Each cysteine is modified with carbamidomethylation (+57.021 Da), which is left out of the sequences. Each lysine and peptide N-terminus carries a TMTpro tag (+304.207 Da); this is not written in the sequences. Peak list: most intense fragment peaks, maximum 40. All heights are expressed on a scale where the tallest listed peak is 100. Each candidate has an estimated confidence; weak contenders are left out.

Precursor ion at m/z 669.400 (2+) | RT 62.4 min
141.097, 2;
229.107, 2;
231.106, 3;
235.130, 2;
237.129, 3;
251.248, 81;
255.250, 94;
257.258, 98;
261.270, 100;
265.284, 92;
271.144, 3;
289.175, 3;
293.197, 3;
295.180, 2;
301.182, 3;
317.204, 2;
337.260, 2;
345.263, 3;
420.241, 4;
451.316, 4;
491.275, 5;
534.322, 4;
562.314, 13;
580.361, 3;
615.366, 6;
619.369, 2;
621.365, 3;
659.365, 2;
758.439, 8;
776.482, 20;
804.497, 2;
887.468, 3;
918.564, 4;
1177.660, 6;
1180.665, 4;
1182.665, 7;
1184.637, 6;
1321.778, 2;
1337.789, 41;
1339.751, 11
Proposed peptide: DAAPVEK
Posterior probability: 0.90
Modified residues: only the fixed ones
Monoisotopic mass: 1336.7848 Da
Backbone bonds with an ion: 6 of 6
Stretches of unproven order: none
Fragment annotation: 420.24 b1; 451.32 y1; 491.28 b2; 534.32 a3; 562.31 b3; 580.36 y2; 659.37 b4; 758.44 b5; 776.48 y4; 887.47 b6; 918.56 y6; 1337.79 prec

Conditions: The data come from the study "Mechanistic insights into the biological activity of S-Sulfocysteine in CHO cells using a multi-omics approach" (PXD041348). Sampled organism(s): Cricetulus griseus. Conditions of this sample: run type: fraction series; strain: CHO-K1 GS; material: cells; extract: tryptic peptides, high pH reversed-phase fraction; fraction: fraction 2. Proteins were digested with trypsin. Instrument for these spectra: timsTOF Pro.